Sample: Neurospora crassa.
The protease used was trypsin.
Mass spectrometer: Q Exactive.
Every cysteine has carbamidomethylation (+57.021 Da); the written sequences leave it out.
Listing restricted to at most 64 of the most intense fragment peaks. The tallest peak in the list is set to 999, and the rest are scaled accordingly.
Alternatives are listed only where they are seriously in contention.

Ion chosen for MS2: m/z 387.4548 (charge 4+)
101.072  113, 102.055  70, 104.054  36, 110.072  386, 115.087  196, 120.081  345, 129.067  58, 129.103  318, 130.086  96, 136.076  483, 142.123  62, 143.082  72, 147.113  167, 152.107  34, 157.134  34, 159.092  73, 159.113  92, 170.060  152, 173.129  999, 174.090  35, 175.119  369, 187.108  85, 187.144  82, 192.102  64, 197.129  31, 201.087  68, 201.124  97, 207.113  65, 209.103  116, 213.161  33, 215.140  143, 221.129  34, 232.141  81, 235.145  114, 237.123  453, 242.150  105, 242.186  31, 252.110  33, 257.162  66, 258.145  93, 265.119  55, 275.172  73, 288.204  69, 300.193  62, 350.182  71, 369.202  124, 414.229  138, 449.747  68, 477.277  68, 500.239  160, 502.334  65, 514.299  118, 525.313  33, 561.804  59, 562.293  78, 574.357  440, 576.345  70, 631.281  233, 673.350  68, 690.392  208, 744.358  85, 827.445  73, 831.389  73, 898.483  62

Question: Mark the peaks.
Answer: y1 = 147.113; y4 = 477.277; y5 = 576.345; y6 = 690.392; y7 = 827.445; y7(2+) = 414.229; y8 = 898.483; y8(2+) = 449.747; b2 = 265.119; y1-18 = 129.103; y1-17 = 130.086; y10-18(2+) = 561.804; y10-17(2+) = 562.293; a2 = 237.123; imm(E) = 102.055; imm(H) = 110.072; imm(Y) = 136.076

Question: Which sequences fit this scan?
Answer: {"TYAAEIAHNVSSRK": "99%"}

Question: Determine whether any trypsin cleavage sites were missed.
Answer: 1 found, after R13.

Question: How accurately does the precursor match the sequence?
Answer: The deviation from the calculated m/z of 387.4548 is +0.1 ppm.

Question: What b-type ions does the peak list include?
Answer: b2.